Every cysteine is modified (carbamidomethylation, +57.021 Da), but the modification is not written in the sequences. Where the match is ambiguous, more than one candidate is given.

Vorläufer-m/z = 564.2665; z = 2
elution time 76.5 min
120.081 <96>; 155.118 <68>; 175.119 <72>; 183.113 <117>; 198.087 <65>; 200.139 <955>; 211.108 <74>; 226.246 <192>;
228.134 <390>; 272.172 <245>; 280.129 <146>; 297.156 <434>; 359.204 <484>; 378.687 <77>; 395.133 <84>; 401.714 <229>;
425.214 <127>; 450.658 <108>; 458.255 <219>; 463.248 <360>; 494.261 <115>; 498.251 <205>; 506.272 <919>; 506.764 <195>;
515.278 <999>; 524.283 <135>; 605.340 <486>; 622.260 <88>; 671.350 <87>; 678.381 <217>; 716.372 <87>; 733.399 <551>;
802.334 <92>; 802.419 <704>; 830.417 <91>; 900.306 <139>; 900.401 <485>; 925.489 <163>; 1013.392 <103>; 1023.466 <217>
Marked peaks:
mz,ion
515.28,parent-H3PO4++
200.14,a2
506.27,y4
802.42,y7-H3PO4
733.40,y6
605.34,y5
900.40,y7
359.20,y3
297.16,b3-H3PO4
228.13,b2
272.17,y2
401.71,y7-H3PO4++
458.26,y8-H3PO4++
524.28,b5-H3PO4
425.21,b4-H3PO4
120.08,immonium F
622.26,b5
716.37,y6-NH3
671.35,b6-H3PO4
395.13,b3
211.11,b2-NH3
175.12,y1
Best candidate: NLS(+79.97)QVFSPR, firm
Molecular formula: C46H75N14O17P
Error: +1.1 ppm
Intensity explained: 75%
Bonds covered: 7 of 8
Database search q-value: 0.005
Observed mass: 1126.518 Da

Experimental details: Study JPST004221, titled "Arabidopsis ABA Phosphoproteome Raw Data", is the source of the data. Species of origin: Arabidopsis thaliana. Recorded for this sample: strain: Col-0; genotype: wild type; material: root; treatment: abscisic acid (ABA); dose: 50 µM; time: 0 min; extract: phosphopeptide enrichment (HAMMOC). For digestion, trypsin was used. Measured on Q Exactive (HCD).